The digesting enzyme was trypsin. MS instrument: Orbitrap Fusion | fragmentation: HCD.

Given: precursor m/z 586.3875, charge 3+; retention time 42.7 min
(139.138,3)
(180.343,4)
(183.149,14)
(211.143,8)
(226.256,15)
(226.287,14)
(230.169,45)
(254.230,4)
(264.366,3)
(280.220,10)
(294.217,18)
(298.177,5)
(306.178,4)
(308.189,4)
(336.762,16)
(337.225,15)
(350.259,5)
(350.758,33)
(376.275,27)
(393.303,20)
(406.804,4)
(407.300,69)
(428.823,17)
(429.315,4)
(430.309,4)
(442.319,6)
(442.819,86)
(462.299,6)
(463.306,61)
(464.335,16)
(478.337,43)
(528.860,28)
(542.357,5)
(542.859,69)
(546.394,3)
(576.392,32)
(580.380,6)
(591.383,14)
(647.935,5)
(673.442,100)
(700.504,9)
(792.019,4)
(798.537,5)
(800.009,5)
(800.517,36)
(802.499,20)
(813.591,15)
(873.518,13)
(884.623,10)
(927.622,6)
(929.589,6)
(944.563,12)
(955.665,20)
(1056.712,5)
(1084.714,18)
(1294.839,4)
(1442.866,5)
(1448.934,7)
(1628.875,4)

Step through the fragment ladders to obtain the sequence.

Given a precursor m/z of 586.3875 and a charge of 3+, the neutral mass equals 1756.141 Da.

y series, read from the C-terminus, starting from water plus a proton (19.018):
y1 376.275: +357.257 = K(+229.16)
y2 463.306: +87.031 = S
y3 576.392: +113.086 = L/I
y4 673.442: +97.050 = P
y6 873.518: +200.076 = perhaps A + E (order unknown)
y7 944.563: +71.045 = A
From the final y ion to the whole peptide (MH+): 812.58 = an unassigned stretch

Reading the b ions from the N-terminus, with a proton (1.007) as the start:
b2 700.504: +699.497 = perhaps K(+229.16) + L/I, after taking off the terminal +229.16 (order unknown)
b3 813.591: +113.087 = L/I
b4 884.623: +71.032 = A
b5 955.665: +71.042 = A
b6 1084.714: +129.049 = E
b8 1294.839: +210.125 = perhaps L/I + P (order unknown)
Spacing between the final b ion and MH+ minus water: 444.30 = perhaps K(+229.16) + S (order unknown)

Partial sequence: (699.497 Da)LAAEPLSK(tmt). Read L as L or I.

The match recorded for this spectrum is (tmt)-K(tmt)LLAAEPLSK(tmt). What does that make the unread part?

The gap of 699.497 is (tmt)-K(tmt)L, calculated 699.505.
The whole peptide comes to 1756.143 Da, against 1756.141 measured.

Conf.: almost certain, 99%
Annotation:
376.28  y1+
463.31  y2+
576.39  y3+
673.44  y4+
337.23  y4++
873.52  y6+
944.56  y7+
294.22  b1++
700.50  b2+
350.76  b2++
813.59  b3+
407.30  b3++
884.62  b4+
442.82  b4++
955.67  b5+
478.34  b5++
1084.71  b6+
542.86  b6++
591.38  b7++
1294.84  b8+
647.94  b8++
1056.71  a6+
580.38  prec-H2O+++
183.15  internal PL-CO
211.14  internal PL
298.18  internal PLS
230.17  tag ion